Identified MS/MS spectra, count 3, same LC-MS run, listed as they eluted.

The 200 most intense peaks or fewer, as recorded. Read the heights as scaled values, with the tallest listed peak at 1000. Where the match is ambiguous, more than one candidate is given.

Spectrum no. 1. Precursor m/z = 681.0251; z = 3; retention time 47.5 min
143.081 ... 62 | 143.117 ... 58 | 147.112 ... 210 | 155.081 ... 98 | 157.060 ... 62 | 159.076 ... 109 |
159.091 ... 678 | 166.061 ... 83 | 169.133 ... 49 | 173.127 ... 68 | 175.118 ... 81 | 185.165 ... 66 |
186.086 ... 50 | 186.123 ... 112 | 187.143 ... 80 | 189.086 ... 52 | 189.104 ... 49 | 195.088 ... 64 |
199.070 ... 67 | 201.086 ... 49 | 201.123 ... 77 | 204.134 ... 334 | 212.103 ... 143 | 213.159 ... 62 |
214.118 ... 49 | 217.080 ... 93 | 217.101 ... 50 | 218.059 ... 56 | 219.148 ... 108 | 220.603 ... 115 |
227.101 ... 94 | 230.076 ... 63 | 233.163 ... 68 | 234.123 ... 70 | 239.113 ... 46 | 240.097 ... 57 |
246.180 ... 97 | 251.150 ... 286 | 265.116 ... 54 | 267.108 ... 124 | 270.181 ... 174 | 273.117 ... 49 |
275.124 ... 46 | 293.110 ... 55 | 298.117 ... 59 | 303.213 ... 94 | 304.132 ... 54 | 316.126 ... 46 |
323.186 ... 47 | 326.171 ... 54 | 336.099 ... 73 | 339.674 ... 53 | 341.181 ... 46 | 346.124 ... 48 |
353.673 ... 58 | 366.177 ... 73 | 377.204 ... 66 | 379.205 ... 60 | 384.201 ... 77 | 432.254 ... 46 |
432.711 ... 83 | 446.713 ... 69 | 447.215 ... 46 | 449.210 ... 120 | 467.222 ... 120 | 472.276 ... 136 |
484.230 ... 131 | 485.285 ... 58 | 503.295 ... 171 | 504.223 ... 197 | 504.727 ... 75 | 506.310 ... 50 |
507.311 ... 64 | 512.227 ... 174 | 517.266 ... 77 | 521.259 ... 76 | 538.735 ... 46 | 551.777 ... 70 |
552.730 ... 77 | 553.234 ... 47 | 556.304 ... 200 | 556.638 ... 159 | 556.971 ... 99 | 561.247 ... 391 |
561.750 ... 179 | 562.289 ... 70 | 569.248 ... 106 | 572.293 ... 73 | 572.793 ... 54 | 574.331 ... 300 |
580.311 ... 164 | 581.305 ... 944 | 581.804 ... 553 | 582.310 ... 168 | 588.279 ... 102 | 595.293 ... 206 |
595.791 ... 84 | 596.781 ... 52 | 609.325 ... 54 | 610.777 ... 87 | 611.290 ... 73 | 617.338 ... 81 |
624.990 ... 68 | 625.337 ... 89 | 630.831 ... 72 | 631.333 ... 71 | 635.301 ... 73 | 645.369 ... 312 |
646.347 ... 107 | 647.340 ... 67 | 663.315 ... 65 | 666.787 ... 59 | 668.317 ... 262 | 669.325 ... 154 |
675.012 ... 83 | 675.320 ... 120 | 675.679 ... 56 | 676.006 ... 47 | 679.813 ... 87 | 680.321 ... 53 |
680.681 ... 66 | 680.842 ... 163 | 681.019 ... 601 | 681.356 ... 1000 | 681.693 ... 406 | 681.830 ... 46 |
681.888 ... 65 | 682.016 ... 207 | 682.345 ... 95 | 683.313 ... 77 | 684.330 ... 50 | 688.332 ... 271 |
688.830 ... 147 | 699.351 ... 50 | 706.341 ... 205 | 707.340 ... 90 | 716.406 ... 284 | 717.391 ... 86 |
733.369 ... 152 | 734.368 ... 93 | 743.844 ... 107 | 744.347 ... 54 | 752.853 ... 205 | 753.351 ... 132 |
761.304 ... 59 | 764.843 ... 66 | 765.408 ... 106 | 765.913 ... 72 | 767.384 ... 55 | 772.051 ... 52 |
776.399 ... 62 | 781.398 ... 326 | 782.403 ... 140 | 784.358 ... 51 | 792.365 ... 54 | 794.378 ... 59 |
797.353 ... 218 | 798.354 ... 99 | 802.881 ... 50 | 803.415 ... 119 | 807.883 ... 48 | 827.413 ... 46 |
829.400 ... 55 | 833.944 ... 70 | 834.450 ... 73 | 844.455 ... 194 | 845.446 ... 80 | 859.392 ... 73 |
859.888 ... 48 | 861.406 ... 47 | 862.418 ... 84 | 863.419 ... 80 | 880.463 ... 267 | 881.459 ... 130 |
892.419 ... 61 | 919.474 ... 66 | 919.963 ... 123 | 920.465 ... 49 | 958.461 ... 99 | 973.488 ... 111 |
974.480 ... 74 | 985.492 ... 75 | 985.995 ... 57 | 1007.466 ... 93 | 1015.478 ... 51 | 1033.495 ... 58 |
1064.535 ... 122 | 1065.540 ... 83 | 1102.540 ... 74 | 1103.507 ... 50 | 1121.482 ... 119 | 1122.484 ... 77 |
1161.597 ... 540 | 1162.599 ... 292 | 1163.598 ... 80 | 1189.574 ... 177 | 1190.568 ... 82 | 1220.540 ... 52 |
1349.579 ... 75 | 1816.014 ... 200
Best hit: LCSAHGVLVPGGFGVRGTEGK
Certainty: 98%
Next best: none found
Explained peaks: 147.112 = y_1, 186.123 = y_2-H2O, 189.104 = a_2, 204.134 = y_2, 212.103 = int. PGG, 217.101 = b_2, 270.181 = int. GVL, 304.132 = b_3, 484.230 = a_5, 512.227 = b_5, 569.248 = b_6, 572.293 = y_12-H2O²⁺, 572.793 = y_12-H2O²⁺ 13C, 581.305 = y_12²⁺, 581.804 = y_12²⁺ 13C, 582.310 = y_12²⁺ 13C2, 630.831 = y_13²⁺, 631.333 = y_13²⁺ 13C, 647.340 = y_6, 668.317 = b_7, 669.325 = b_7 13C, 675.012 = precursor-H2O³⁺, 681.019 = precursor³⁺, 681.356 = precursor³⁺ 13C, 681.693 = precursor³⁺ 13C2, 765.408 = y_16²⁺, 765.913 = y_16²⁺ 13C, 781.398 = b_8, 782.403 = b_8 13C, 833.944 = y_17²⁺, 834.450 = y_17²⁺ 13C, 880.463 = b_9, 881.459 = b_9 13C, 919.474 = b_19²⁺, 1064.535 = y_11, 1065.540 = y_11 13C, 1161.597 = y_12, 1162.599 = y_12 13C, 1163.598 = y_12 13C2
Probably mixed in: VFHHNAWDNVEWSEEQAAAAERK (4+, m/z 681.82): 303.213 = y_2, 384.201 = b_3, 432.254 = y_3, 503.295 = y_4, 521.259 = b_4, 574.331 = y_5, 635.301 = b_5, 645.369 = y_6, 706.341 = b_6, 716.406 = y_7, 844.455 = y_8, 892.419 = b_7, 1102.540 = y_10, 1121.482 = b_9, 1189.574 = y_11

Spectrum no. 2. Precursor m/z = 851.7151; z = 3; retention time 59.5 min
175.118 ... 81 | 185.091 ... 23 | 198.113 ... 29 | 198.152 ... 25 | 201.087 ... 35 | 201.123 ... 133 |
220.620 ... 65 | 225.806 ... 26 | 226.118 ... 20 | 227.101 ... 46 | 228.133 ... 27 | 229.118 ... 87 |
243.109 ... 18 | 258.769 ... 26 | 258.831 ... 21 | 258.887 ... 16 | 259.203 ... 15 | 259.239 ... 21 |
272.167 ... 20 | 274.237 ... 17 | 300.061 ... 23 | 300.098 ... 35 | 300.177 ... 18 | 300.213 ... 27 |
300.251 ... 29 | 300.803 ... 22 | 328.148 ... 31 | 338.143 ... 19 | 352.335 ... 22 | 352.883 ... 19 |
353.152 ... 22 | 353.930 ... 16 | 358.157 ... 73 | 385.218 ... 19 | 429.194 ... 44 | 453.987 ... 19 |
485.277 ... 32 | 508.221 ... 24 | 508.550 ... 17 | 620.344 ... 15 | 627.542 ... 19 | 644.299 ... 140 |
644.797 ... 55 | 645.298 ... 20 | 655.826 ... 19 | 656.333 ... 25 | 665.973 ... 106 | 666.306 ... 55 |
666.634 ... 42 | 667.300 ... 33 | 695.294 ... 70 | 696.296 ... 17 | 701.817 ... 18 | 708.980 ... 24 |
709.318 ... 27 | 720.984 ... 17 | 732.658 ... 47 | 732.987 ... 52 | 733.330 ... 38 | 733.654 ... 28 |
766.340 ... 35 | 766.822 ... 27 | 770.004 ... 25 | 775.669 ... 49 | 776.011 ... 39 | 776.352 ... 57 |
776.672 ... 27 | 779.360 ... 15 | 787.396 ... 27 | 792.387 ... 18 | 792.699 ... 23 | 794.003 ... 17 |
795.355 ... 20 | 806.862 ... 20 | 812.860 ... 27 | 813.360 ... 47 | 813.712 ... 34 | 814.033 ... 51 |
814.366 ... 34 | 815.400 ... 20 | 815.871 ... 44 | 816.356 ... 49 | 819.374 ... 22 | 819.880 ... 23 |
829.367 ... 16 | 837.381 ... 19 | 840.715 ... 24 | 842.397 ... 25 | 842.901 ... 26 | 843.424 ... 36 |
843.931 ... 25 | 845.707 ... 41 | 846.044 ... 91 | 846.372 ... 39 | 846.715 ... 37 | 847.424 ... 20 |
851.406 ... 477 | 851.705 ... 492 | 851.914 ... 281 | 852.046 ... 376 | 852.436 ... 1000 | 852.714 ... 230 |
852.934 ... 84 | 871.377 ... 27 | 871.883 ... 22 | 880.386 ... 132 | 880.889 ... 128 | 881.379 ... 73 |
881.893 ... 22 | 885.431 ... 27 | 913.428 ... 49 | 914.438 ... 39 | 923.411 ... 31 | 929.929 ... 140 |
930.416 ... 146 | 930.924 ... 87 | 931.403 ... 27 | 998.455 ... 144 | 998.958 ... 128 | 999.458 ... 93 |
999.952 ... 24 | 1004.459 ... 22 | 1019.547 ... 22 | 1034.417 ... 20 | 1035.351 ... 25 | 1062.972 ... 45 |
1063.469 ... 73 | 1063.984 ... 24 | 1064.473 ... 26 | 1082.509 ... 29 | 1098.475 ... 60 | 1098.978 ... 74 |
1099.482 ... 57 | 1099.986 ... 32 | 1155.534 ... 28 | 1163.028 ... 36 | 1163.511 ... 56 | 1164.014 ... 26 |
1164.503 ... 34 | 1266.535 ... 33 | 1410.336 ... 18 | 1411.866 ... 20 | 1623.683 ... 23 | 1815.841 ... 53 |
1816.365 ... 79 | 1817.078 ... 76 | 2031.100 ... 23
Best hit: DLEAEHVEVEDTTLNRCSCSFR
Certainty: 99%
Next best: none found
Explained peaks: 175.118 = y_1, 201.123 = a_2, 229.118 = b_2, 338.143 = int. AEH, 358.157 = b_3, 429.194 = b_4, 644.299 = y_11²⁺, 644.797 = y_11²⁺ 13C, 645.298 = y_11²⁺ 13C2, 667.300 = a_6, 695.294 = b_6, 696.296 = b_6 13C, 701.817 = y_12²⁺, 732.658 = y_19³⁺, 732.987 = y_19³⁺ 13C, 766.340 = y_13²⁺, 806.862 = y_14-H2O²⁺, 815.871 = y_14²⁺, 845.707 = precursor-H2O³⁺, 846.044 = precursor-NH3³⁺, 846.372 = precursor-NH3³⁺ 13C, 871.377 = y_15-H2O²⁺, 871.883 = y_15-H2O²⁺ 13C, 880.386 = y_15²⁺, 880.889 = y_15²⁺ 13C, 923.411 = b_8, 929.929 = y_16²⁺, 998.455 = y_17²⁺, 998.958 = y_17²⁺ 13C, 999.458 = y_17²⁺ 13C2, 999.952 = y_17²⁺ 13C3, 1004.459 = b_9-H2O, 1062.972 = y_18²⁺, 1063.469 = y_18²⁺ 13C, 1098.475 = y_19²⁺, 1098.978 = y_19²⁺ 13C, 1099.482 = y_19²⁺ 13C2, 1099.986 = y_19²⁺ 13C3, 1163.028 = y_20²⁺, 1266.535 = b_11

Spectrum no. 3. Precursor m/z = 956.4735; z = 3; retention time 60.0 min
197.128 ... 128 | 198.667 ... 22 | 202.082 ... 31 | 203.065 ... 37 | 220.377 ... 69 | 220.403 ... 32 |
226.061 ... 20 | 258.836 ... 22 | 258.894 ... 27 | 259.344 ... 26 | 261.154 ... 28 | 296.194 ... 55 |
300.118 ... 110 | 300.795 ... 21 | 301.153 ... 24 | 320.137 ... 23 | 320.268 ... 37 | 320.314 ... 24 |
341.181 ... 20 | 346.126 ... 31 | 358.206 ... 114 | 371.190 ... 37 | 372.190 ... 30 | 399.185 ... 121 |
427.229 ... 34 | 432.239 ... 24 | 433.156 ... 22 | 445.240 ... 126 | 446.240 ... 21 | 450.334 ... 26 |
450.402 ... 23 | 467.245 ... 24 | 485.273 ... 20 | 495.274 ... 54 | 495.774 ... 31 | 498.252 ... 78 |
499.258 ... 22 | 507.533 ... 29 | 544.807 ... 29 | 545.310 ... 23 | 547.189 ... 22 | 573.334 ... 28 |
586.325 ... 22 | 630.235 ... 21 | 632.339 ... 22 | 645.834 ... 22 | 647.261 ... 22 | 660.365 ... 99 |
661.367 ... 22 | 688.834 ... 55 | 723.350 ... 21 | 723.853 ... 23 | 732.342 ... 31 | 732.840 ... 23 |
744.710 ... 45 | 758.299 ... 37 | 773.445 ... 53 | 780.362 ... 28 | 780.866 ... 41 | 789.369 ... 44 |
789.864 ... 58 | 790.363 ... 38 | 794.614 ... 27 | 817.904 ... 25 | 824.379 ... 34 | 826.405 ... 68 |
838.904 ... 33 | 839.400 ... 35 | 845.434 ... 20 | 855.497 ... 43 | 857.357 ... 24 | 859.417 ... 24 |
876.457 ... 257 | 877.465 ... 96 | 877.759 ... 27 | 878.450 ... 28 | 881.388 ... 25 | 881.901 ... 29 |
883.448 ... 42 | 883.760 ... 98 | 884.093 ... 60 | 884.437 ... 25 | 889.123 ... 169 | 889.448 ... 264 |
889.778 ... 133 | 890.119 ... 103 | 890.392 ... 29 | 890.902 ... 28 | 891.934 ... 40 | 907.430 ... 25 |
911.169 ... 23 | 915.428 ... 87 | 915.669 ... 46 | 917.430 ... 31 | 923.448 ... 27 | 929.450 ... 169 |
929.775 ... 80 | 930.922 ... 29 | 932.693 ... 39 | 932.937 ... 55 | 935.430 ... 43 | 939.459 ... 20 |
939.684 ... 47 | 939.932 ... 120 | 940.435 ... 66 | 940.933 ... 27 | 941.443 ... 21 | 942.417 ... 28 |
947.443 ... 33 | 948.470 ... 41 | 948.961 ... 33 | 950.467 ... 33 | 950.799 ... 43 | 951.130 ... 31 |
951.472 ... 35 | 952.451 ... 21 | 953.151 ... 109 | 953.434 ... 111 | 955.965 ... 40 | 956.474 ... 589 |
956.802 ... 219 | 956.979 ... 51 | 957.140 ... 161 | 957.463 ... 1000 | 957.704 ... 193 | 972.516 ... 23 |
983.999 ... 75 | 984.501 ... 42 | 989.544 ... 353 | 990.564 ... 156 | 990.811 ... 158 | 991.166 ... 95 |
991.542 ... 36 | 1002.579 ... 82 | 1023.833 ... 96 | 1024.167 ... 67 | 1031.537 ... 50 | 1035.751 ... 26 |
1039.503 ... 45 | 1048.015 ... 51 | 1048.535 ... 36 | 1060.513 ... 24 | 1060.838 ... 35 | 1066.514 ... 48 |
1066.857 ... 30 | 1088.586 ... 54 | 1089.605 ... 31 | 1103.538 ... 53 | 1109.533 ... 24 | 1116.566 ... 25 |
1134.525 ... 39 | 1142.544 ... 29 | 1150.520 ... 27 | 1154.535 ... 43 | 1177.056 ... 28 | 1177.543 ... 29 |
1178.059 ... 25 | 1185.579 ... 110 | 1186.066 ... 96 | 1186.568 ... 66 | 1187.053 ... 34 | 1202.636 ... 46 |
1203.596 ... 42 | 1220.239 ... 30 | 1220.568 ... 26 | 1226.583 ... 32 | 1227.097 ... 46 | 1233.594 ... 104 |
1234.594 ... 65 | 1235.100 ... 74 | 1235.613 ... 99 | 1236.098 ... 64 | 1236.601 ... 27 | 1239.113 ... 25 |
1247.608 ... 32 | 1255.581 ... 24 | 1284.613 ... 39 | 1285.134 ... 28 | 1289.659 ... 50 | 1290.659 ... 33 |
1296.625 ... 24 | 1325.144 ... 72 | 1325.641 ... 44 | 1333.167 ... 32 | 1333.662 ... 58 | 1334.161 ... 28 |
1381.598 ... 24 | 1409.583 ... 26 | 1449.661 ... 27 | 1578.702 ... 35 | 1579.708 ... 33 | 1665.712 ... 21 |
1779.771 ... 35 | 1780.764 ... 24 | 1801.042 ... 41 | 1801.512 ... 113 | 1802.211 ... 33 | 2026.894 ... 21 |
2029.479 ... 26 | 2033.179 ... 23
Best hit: SDPVVSYRETVSEESNVLCLSKSPNK
Certainty: 99%
Next best: none found
Explained peaks: 203.065 = b_2, 261.154 = y_2, 296.194 = int. PVV, 300.118 = b_3, 341.181 = y_3-NH3, 358.206 = y_3, 371.190 = a_4, 399.185 = b_4, 427.229 = y_4-H2O, 433.156 = int. SEES, 445.240 = y_4, 446.240 = y_4 13C, 495.274 = y_9²⁺, 495.774 = y_9²⁺ 13C, 498.252 = b_5, 499.258 = b_5 13C, 544.807 = y_10²⁺, 545.310 = y_10²⁺ 13C, 573.334 = y_5, 660.365 = y_6, 661.367 = y_6 13C, 773.445 = y_7, 780.866 = b_14-H2O²⁺, 789.864 = b_14²⁺, 790.363 = b_14²⁺ 13C, 817.904 = y_15²⁺, 824.379 = b_15-H2O²⁺, 859.417 = y_8-NH3, 876.457 = y_8, 877.465 = y_8 13C, 881.388 = b_16-H2O²⁺, 881.901 = b_16-NH3²⁺, 890.392 = b_16²⁺, 890.902 = b_16²⁺ 13C, 930.922 = b_17-H2O²⁺, 939.932 = b_17²⁺, 940.435 = b_17²⁺ 13C, 940.933 = b_17²⁺ 13C2, 941.443 = b_17²⁺ 13C3, 950.467 = precursor-H2O³⁺, 950.799 = precursor-H2O³⁺ 13C, 951.130 = precursor-H2O³⁺ 13C2, 951.472 = precursor-H2O³⁺ 13C3, 956.474 = precursor³⁺, 956.802 = precursor³⁺ 13C, 957.140 = precursor³⁺ 13C2, 972.516 = y_9-NH3, 989.544 = y_9, 1060.513 = y_19²⁺, 1134.525 = b_10, 1177.056 = y_21-NH3²⁺, 1185.579 = y_21²⁺, 1202.636 = y_11, 1226.583 = y_22-NH3²⁺, 1233.594 = b_11, 1234.594 = b_11 13C, 1255.581 = b_23²⁺, 1333.167 = y_24²⁺, 1333.662 = y_24²⁺ 13C, 1334.161 = y_24²⁺ 13C2, 1449.661 = b_13, 1578.702 = b_14, 1579.708 = b_14 13C, 1779.771 = b_16, 1780.764 = b_16 13C

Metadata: The sample is from Homo sapiens. The study asks which proteins interact with the previously uncharacterised protein CYYR1. HEK293 cells were transfected with GFP-CYYR1 or GFP alone, and lysates were purified on GFP-Trap resin and compared by label-free quantitative proteomics, with five biological replicates per condition. Sample conditions: strain: HEK293; material: cell lysate; extract: GFP-Trap affinity pull-down. The sample was digested using trypsin. Instrument and fragmentation method: Q Exactive HF-X, HCD.